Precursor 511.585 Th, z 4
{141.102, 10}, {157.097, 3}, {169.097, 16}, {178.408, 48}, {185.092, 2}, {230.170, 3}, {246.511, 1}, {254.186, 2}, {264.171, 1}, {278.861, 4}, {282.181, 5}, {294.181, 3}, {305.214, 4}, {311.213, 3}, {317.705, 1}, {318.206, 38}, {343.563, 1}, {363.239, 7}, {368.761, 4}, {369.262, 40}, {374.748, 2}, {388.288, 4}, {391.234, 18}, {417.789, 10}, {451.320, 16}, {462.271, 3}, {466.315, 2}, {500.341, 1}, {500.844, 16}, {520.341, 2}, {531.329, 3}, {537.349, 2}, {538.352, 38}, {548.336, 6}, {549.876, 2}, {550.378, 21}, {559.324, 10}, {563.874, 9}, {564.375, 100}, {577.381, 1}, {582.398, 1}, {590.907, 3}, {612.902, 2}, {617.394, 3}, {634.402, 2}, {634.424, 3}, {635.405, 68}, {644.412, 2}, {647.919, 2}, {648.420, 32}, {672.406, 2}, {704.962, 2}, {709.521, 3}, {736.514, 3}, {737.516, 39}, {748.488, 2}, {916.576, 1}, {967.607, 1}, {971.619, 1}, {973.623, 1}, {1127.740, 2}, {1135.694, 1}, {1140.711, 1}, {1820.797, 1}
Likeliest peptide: (+304.21)-K(+304.21)PPPVPALPSK(+304.21)
ID confidence: 0.99
Other candidates: none close
PTMs: a TMTpro tag on the N-terminus, a TMTpro tag on K1 and a TMTpro tag on K11; Chemical formula: C78[13C]21H166N16[15N]6O22; Theoretical neutral mass: 2042.3074 Da; Intensity explained: 75%; Cleavages seen: 9 of 10; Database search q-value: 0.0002; Protein: E3 ubiquitin/ISG15 ligase TRIM25 (TRIM25, Q14258); Organism: Homo sapiens; Observed mass: 2042.311 Da; Order taken from the database: P4-V5
Ion assignments:
- 141.102: internal PA-CO
- 157.097: internal PS-CO
- 169.097: internal PA
- 185.092: internal PS
- 282.181: internal PAL
- 294.181: internal PPV
- 305.214: intact tag
- 318.206: y3²⁺
- 369.262: b1²⁺
- 374.748: y4²⁺
- 391.234: internal PPPV
- 417.789: b2²⁺
- 451.320: y1
- 462.271: internal PPVPA
- 466.315: b3²⁺
- 520.341: y2-H2O
- 538.352: y2
- 548.336: y8-NH3²⁺
- 559.324: internal PPPVPA
- 564.375: b5²⁺
- 612.902: b6²⁺
- 617.394: y3-H2O
- 635.405: y3
- 648.420: b7²⁺
- 704.962: b8²⁺
- 709.521: a1
- 737.516: b1
- 748.488: y4
- 916.576: y6
- 1127.740: b5

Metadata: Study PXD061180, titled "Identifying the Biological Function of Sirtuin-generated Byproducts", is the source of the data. Species sampled: Homo sapiens. Experimental condition: strain: HCT116; material: cell lysate; extract: soluble fraction after 48-58 °C heat gradient; multiplexed treatments: water control, O-acetyl-ADP-ribose, ADP-ribose, nicotinamide, NAD, AMP (1 mM each). Peptides were generated by digestion with trypsin. The fragmentation method was HCD, and the measurements were made on Orbitrap Fusion Lumos.